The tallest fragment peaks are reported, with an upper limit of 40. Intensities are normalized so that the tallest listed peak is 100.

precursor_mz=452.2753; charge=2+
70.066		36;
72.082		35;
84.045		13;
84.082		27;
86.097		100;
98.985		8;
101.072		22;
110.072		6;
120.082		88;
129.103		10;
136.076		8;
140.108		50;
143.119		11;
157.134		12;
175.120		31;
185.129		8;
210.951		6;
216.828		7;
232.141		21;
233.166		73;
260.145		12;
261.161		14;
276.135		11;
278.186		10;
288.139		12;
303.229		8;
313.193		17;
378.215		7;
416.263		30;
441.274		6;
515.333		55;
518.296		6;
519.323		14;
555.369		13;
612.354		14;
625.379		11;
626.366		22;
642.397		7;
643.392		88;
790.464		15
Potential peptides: {"LFQVK[Propionyl]GR": "high"}
Modifications: propionylation on K5
Formula: C42H70N12O10
Theoretical neutral mass: 902.5338 Da
Precursor error: +2.5 ppm
Bonds covered: 6 of 6
Observed mass: 902.536 Da
Residues the ladder does not order: none
Assigned peaks:
| m/z | ion |
|---|---|
| 86.097 | L/I immonium |
| 643.392 | y5 |
| 120.082 | F immonium |
| 233.166 | a2 |
| 515.333 | y4 |
| 72.082 | V immonium |
| 175.120 | y1 |
| 416.263 | y3 |
| 101.072 | Q immonium |
| 626.366 | y5-NH3 |
| 232.141 | y2 |
| 790.464 | y6 |
| 261.161 | b2 |
| 84.045 | Q-NH3 immonium |
| 276.135 | int(FQ) |

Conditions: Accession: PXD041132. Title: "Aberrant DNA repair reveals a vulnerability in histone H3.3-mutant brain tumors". organism=Homo sapiens. The sample: strain: U2OS; material: cells (histone gel bands from total extract). Protease for the digest: trypsin. For these measurements the instrument was Q Exactive HF and fragmentation was done by HCD.